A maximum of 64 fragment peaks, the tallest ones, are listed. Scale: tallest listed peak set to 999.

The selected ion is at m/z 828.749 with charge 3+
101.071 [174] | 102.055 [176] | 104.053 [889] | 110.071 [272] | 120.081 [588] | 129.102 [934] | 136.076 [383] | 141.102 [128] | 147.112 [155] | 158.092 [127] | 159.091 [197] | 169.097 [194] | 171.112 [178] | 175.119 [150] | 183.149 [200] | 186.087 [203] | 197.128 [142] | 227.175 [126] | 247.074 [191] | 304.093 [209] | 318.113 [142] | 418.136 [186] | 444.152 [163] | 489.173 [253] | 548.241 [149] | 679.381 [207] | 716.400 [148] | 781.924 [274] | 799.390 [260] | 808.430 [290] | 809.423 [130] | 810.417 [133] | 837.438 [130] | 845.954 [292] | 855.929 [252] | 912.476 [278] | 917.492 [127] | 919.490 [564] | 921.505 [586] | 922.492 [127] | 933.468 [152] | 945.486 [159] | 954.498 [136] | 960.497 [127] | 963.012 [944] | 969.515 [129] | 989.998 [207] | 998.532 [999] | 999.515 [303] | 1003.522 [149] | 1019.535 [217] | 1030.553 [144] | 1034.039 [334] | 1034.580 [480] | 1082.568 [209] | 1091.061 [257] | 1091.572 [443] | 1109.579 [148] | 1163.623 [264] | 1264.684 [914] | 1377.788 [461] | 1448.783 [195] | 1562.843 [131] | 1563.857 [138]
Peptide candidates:
1) DGMNAASFQNAITEILEQTFRK (prob. 99%)
Modifications: none; Calculated monoisotopic mass: 2483.2115 Da; Share of listed intensity explained: 67%; Cleavages seen: 15 of 21; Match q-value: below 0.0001; Measured neutral mass: 2483.225 Da; Order not shown by the fragments: D1-M3, A11-I12, Q18-R21
Ion assignments:
ion	m/z
y1	147.112
y5	679.381
y6	808.430
y7	921.505
y8	1034.580
y9	1163.623
y10	1264.684
y12	1448.783
y13	1562.843
y13++	781.924
y14++	845.954
y15++	919.490
y16++	963.012
y17++	998.532
y18++	1034.039
y19++	1091.061
b3	304.093
b4	418.136
b5	489.173
y1-H2O	129.102
y12-NH3++	716.400
y14-NH3++	837.438
y16-NH3++	954.498
y17-NH3++	989.998
int NA-CO	158.092
int NA	186.087
int IL	227.175
immonium Q	101.071
immonium E	102.055
immonium M	104.053
immonium F	120.081
y19++ isotope	1091.572
y13 isotope	1563.857

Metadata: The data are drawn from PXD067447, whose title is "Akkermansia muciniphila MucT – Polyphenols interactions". The sample was taken from Akkermansia muciniphila ATCC BAA-835. Conditions of this sample: strain: MucT (ATCC BAA-835); material: cells; medium: basal medium; treatment: vehicle control; time: 12 h. Enzyme: trypsin. Spectra were recorded on Orbitrap Exploris 480 using HCD fragmentation.